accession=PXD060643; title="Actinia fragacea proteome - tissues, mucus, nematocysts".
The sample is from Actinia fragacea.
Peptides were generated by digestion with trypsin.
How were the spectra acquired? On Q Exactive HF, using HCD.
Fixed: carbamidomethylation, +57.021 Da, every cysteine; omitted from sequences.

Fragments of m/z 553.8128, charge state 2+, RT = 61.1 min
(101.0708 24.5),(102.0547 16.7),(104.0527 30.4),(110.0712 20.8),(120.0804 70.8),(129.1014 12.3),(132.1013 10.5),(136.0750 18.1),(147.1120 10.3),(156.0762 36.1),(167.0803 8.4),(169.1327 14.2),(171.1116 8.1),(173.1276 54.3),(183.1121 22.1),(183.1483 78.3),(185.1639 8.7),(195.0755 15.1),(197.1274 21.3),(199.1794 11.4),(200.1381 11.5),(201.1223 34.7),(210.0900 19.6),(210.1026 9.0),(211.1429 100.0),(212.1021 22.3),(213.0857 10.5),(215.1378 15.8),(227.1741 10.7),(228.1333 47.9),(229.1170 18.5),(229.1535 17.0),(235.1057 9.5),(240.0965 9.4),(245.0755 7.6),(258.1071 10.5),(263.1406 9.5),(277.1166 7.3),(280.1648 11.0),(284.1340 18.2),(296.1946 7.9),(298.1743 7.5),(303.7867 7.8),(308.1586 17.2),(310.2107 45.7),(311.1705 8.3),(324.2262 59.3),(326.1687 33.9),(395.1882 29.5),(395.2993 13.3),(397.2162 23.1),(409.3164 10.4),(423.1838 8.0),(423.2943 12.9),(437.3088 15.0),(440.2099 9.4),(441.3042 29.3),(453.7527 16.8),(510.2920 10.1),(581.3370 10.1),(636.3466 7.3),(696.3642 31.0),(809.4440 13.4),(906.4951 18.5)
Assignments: y1 at 156.0762 | y3 at 284.1340 | y4 at 397.2162 | y6 at 581.3370 | y7 at 696.3642 | y8 at 809.4440 | y9 at 906.4951 | y9^2+ at 453.7527 | b2 at 201.1223 | b3 at 298.1743 | b2-H2O at 183.1121 | b3-H2O at 280.1648 | a2 at 173.1276 | internal VPL at 310.2107 | internal PLD at 326.1687 | internal PLDAI at 510.2920 | immonium H at 110.0712
Proposed peptide: TVPLDAILGAH [0.99]
PTMs: none
Molecular formula: C50H83N13O15
Calculated monoisotopic mass: 1105.6132 Da
Bonds covered: 7 of 10
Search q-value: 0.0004
Order not shown by the fragments: T1-V2, A6-I7, G9-A10